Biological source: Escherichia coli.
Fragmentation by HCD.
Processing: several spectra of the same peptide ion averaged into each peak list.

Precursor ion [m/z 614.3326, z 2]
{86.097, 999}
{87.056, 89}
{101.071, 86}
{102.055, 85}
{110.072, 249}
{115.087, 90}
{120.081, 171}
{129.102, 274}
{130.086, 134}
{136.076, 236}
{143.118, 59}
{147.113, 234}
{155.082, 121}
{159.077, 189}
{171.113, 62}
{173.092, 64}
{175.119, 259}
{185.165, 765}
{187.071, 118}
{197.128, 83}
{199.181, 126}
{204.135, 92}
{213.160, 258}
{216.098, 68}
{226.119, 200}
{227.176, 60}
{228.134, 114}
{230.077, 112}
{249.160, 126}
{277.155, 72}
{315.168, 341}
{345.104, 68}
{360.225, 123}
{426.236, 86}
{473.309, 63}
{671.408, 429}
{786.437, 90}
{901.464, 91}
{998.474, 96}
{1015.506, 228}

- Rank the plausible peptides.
  VLNDDPTLNVK [confident, 99%]

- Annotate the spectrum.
  86.097 [L/I immonium]; 185.165 [a2]; 671.408 [y6]; 129.102 [y1-H2O]; 213.160 [b2]; 147.113 [y1]; 1015.506 [y9]; 130.086 [y1-NH3]; 360.225 [y3]; 228.134 [internal LN]; 230.077 [internal ND]; 998.474 [y9-NH3]; 901.464 [y8]; 786.437 [y7]; 87.056 [N immonium]; 426.236 [internal PTLN]; 345.104 [internal NDD]; 473.309 [y4]

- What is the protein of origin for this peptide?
  HTH-type transcriptional regulator EbgR (ebgR, P06846), residues 21 to 31.

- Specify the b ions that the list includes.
  b2.